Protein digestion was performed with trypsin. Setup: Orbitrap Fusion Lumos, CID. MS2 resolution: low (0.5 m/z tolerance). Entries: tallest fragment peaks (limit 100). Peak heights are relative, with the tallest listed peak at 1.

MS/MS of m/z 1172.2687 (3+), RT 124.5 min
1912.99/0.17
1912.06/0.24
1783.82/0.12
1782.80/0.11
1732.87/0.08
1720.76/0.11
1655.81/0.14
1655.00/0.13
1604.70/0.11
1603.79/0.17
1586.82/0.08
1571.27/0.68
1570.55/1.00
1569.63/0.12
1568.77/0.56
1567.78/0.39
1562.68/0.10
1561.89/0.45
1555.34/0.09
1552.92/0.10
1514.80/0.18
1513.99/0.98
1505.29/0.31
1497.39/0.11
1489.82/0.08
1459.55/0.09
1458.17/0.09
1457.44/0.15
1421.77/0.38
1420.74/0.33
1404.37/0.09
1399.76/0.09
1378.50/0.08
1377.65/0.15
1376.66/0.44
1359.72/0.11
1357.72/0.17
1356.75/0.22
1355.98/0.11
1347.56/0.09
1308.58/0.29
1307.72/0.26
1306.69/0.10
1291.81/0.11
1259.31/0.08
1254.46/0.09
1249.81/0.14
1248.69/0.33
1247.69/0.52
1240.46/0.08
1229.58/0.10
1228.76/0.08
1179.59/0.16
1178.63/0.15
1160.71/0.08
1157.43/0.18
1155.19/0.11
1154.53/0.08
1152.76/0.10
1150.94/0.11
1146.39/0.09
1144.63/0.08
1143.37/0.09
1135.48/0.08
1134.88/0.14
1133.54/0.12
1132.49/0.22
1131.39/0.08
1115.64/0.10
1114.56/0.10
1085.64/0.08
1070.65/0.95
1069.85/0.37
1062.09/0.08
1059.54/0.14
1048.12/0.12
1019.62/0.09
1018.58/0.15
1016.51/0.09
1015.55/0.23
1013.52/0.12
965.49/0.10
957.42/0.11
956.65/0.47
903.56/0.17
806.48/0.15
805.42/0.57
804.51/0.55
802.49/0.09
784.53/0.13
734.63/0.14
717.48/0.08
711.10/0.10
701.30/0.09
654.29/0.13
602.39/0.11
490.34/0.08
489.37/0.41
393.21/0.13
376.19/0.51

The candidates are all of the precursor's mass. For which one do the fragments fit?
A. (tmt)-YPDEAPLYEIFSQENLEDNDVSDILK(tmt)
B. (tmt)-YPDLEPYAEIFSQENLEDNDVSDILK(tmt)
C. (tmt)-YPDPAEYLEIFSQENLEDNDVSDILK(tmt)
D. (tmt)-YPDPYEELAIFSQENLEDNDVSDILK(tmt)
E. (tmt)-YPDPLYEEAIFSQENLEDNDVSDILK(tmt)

(tmt)-YPDEAPLYEIFSQENLEDNDVSDILK(tmt) (A).

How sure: very high, 99%
What each peak is:
- y1, 376.19
- b1, 393.21
- y2, 489.37
- y3, 602.39
- y4, 717.48
- y12++, 802.49
- y5, 804.51
- b5, 805.42
- b5 13C, 806.48
- y6, 903.56
- b14++, 956.65
- b15++, 1013.52
- b7, 1015.55
- b7 13C, 1016.51
- y7, 1018.58
- y7 13C, 1019.62
- y16++, 1048.12
- b16++, 1069.85
- y8-NH3, 1115.64
- b17++, 1134.88
- b8, 1178.63
- y9, 1247.69
- y9 13C, 1248.69
- b20++, 1306.69
- y21++ or b21++, 1355.98
- y10-NH3, 1359.72
- y10, 1376.66
- y10 13C, 1377.65
- b22++, 1399.76
- b10, 1420.74
- b23++, 1457.44
- y11, 1489.82
- b24++, 1513.99
- y25-H2O++, 1552.92
- y25++, 1561.89
- b11, 1567.78
- b25++, 1570.55
- y12-NH3, 1586.82
- y12, 1603.79
- y12 13C, 1604.70
- y13, 1732.87
- b13, 1782.80
- b13 13C, 1783.82
- b14, 1912.06
- b14 13C, 1912.99